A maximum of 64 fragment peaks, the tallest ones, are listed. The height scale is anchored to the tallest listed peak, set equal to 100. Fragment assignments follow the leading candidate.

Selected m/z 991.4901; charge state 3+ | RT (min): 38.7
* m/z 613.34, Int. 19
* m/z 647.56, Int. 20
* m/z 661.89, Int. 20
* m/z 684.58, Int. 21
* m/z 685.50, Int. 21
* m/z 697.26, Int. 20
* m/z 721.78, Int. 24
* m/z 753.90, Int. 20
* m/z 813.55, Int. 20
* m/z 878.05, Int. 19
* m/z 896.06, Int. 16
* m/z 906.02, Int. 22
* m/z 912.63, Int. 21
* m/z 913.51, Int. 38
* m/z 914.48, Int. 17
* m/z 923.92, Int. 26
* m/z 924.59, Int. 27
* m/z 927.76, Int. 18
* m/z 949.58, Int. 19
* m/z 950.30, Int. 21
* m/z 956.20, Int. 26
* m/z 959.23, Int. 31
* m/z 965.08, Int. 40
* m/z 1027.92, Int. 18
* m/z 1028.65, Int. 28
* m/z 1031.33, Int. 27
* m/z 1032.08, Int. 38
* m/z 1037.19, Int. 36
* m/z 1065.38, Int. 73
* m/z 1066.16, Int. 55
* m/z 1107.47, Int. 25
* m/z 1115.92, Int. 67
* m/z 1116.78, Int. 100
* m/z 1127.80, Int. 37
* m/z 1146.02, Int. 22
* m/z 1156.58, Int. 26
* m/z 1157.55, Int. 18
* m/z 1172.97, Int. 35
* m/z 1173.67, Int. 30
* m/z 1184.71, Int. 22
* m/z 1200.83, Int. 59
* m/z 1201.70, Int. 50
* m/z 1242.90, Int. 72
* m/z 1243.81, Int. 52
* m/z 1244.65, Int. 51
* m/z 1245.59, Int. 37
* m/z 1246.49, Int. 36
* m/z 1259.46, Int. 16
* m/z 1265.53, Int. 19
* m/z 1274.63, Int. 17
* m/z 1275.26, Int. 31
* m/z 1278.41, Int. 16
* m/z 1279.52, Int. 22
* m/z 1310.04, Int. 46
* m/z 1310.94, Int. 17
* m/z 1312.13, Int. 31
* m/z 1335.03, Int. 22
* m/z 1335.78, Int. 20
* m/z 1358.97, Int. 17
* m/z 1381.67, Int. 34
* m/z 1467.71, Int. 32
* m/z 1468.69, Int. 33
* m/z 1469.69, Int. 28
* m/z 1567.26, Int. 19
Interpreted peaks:
613.34: y5
684.58: y6
813.55: y7
912.63: y8
1156.58: y10
1467.71: y13
923.92: y17^2+
1065.38: y20^2+
1115.92: y21^2+
1200.83: y23^2+
1310.04: y25^2+
1127.80: b11
1184.71: b12
697.26: b14^2+
753.90: b15^2+
1031.33: b20^2+
1157.55: y10 isotope
1468.69: y13 isotope
Peptide: KLLAM(ox)GITGPEGHALSHSEDVEAEATHR
Est. probability: 0.99
Modifications: oxidation on M5
Chemical formula: C125H202N38O44S
Monoisotopic mass: 2971.4458 Da
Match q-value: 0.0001
Protein match: Dihydropyrimidinase (DPYS, A0A8V0YK52)
Protein positions: 250-277
Neutral mass: 2971.448 Da
Order not shown by the fragments: K1-L3, A4-M5, G6-I7, G9-E11, H13-A14, S16-S18, E19-D20, E24-R28

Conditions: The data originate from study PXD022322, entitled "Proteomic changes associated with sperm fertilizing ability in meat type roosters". Material from Gallus gallus was analysed. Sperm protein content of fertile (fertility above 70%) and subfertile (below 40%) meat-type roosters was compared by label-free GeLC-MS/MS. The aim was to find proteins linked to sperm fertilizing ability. The proteins underwent trypsin digestion. MS instrument: LTQ Orbitrap Velos. Fragments were measured at unit resolution, so match them within 0.5 m/z.